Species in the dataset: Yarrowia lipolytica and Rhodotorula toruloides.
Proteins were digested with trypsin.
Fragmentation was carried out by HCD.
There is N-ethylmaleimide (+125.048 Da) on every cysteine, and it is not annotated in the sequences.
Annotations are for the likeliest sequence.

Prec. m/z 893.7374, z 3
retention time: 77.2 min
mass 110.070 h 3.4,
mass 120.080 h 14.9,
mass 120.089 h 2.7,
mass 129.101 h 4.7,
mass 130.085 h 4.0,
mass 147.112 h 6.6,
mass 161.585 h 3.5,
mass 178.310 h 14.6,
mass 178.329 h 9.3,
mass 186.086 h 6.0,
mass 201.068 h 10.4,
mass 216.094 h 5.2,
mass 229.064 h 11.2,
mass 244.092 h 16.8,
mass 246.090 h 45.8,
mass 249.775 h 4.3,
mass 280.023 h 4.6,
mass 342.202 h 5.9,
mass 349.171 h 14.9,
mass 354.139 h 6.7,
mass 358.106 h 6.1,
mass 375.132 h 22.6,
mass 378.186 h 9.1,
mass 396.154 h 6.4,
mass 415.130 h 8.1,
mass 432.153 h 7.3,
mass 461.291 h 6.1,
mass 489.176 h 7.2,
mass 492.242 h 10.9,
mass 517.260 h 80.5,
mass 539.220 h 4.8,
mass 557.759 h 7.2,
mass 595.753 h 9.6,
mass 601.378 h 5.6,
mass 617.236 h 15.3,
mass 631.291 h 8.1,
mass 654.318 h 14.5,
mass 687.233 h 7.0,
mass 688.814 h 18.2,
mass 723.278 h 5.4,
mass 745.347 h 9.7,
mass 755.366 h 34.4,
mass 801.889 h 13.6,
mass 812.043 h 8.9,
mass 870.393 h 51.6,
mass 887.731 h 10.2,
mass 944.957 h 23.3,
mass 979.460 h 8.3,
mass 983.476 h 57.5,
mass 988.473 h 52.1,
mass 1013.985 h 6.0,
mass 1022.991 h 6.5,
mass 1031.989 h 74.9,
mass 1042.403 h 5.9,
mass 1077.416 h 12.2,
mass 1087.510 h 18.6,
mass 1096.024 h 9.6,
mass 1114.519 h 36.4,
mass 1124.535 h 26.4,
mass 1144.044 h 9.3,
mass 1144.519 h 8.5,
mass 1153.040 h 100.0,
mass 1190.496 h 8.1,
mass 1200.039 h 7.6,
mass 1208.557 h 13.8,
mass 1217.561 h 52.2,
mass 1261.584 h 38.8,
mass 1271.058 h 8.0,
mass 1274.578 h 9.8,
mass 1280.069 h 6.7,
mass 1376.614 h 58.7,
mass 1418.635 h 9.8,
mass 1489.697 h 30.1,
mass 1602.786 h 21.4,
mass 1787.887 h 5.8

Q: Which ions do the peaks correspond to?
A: 147.112: y1 +K, 349.171: y3 +SD, 517.260: y5 +PA, 654.318: y6 +H, 755.366: y7 +T, 378.186: y7^2, 870.393: y8 +D, 983.476: y9 +I, 492.242: y9^2, 1114.519: y10 +M, 557.759: y10^2, 1261.584: y11 +F, 631.291: y11^2, 1376.614: y12 +D, 688.814: y12^2, 1489.697: y13 +L, 745.347: y13^2, 1602.786: y14 +L, 801.889: y14^2, 944.957: y17^2 +TGQ, 988.473: y18^2 +S, 1031.989: y19^2 +S, 1096.024: y20^2 +Q, 1124.535: y21^2 +G, 1153.040: y22^2 +G, 1217.561: y23^2 +E, 812.043: y23^3, 1274.578: y24^2 +N, 246.090: b2 +MN, 375.132: b3 +E, 432.153: b4 +G, 489.176: b5 +G, 617.236: b6 +Q, 1077.416: b11, 1190.496: b12 +L, 1418.635: b14 +LD, 129.101: y1-H2O, 130.085: y1-NH3, 979.460: y18-H2O^2, 1022.991: y19-H2O^2, 1087.510: y20-NH3^2, 1144.044: y22-H2O^2, 1144.519: y22-NH3^2, 1208.557: y23-H2O^2, 229.064: b2-NH3, 358.106: b3-NH3, 415.130: b4-NH3, 687.233: b7-NH3, 887.731: precursor-H2O^3, 186.086: int(GQ), 244.092: int(NE), 342.202: int(LLD), 354.139: int(DTH), 110.070: H immonium, 120.080: F immonium

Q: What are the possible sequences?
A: MNEGGQSSTGQLLDFMIDTHPASDK (0.99)